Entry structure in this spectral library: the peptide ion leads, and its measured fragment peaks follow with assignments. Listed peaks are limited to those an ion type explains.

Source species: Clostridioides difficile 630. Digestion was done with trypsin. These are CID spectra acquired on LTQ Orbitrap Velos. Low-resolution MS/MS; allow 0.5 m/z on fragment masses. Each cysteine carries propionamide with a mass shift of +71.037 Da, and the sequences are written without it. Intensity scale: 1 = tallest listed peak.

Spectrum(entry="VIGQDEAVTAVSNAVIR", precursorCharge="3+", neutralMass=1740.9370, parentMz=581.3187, peak_list={175.0: (0.073, "y1"), 288.2: (0.155, "y2"), 387.3: (0.229, "y3"), 448.3: (0.153, "b9-H2O++"), 457.4: (0.150, "b9++ or y9-NH3++"), 458.3: (0.141, "y4"), 465.9: (0.139, "y9++"), 483.9: (0.809, "b10-H2O++"), 492.8: (0.232, "b10++"), 542.4: (0.833, "b11++"), 554.4: (0.078, "y5-H2O"), 572.3: (1.000, "y5"), 573.4: (0.080, "y5 iso1"), 659.4: (0.694, "y6"), 660.4: (0.196, "y6 iso1"), 678.5: (0.665, "b14++"), 713.3: (0.120, "b7"), 728.0: (0.688, "b15++"), 758.4: (0.434, "y7"), 759.5: (0.092, "y7 iso1"), 765.3: (0.240, "y15++"), 784.6: (0.582, "b16++"), 812.4: (0.209, "b8"), 813.4: (0.082, "b8 iso1"), 829.5: (0.090, "y8"), 984.4: (0.276, "b10"), 985.5: (0.113, "b10 iso1")})
Confidence: secure

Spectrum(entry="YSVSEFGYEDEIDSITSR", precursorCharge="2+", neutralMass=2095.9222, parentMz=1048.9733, peak_list={363.2: (0.143, "y3"), 563.3: (0.251, "y5"), 678.5: (0.373, "y6"), 791.5: (0.208, "y7"), 874.6: (0.169, "y15++"), 905.5: (0.163, "a8"), 920.6: (0.153, "y8"), 1035.6: (0.519, "y9"), 1036.7: (0.204, "y9 iso1"), 1164.6: (0.705, "y10"), 1165.7: (0.278, "y10 iso1"), 1327.8: (0.385, "y11"), 1328.7: (0.253, "y11 iso1"), 1384.7: (1.000, "y12"), 1385.7: (0.587, "y12 iso1"), 1531.8: (0.671, "y13"), 1532.9: (0.427, "y13 iso1"), 1534.8: (0.141, "b13"), 1535.8: (0.128, "b13 iso1")})
Confidence: secure

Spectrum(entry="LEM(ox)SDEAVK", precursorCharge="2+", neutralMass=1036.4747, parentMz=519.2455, peak_list={215.1: (0.164, "a2"), 243.1: (0.254, "b2"), 281.1: (0.237, "y5++"), 317.2: (0.036, "y3"), 372.2: (0.027, "b3-H2O"), 390.2: (0.076, "b3"), 398.3: (0.119, "y7++"), 446.3: (0.069, "y4"), 462.9: (0.135, "y8++"), 510.4: (0.393, "precursor-H2O++"), 561.4: (0.057, "y5"), 592.4: (0.037, "b5"), 648.4: (0.343, "y6"), 649.4: (0.069, "y6 iso1"), 777.4: (0.029, "y7-H2O"), 792.3: (0.026, "b7"), 795.4: (1.000, "y7"), 796.4: (0.265, "y7 iso1"), 873.4: (0.033, "b8-H2O"), 891.4: (0.090, "b8"), 892.5: (0.027, "b8 iso1"), 924.5: (0.076, "y8"), 925.5: (0.021, "y8 iso1")})
Confidence: secure

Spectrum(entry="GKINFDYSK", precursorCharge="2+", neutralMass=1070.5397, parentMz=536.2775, peak_list={186.2: (0.108, "b2"), 299.2: (0.105, "b3"), 397.3: (0.266, "y3"), 512.4: (0.127, "y4"), 527.4: (1.000, "precursor-H2O++"), 659.4: (0.149, "y5"), 675.4: (0.344, "b6"), 773.4: (0.530, "y6"), 774.4: (0.088, "y6 iso1"), 886.5: (0.787, "y7"), 887.5: (0.132, "y7 iso1"), 925.6: (0.083, "b8")})
Confidence: secure